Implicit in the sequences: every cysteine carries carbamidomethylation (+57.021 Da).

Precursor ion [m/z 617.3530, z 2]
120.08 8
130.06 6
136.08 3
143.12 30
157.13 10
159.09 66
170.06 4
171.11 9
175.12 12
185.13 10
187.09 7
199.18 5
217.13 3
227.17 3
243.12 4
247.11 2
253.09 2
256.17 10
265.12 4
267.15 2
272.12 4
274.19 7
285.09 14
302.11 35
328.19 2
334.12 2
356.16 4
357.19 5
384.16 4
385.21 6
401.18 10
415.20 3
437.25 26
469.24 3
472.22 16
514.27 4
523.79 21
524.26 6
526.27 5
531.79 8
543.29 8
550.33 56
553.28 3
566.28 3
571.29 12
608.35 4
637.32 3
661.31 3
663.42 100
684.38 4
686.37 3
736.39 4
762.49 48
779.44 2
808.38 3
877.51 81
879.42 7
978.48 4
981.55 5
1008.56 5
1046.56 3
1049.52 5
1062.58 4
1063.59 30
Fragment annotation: 175.12 y1 +R, 274.19 y2 +V, 437.25 y3 +Y, 550.33 y4 +I, 663.42 y5 +I, 762.49 y6 +V, 877.51 y7 +D, 1063.59 y8 +W, 171.11 b2 +GL, 357.19 b3 +W, 472.22 b4 +D, 571.29 b5 +V, 684.38 b6 +I, 1046.56 y8-NH3, 523.79 y8-NH3++, 553.28 b5-H2O, 779.44 b7-H2O, 143.12 a2, 543.29 a5, 199.18 internal II-CO, 227.17 internal II, 302.11 internal WD, 328.19 internal DVI, 401.18 internal WDV, 415.20 internal LWD, 514.27 internal LWDV, 136.08 Y immonium, 159.09 W immonium
Potential peptides: {"GLWDVIIYVR": "99%"}
Modified residues: none
Chemical formula: C60H92N14O14
Matched intensity: 77%
Bonds covered: 8 of 9
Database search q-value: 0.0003

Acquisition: Sample conditions: run type: standard; material: synthetic tryptic peptide pool. Acquisition: HCD on Orbitrap Fusion ETD. Material: synthetic peptides.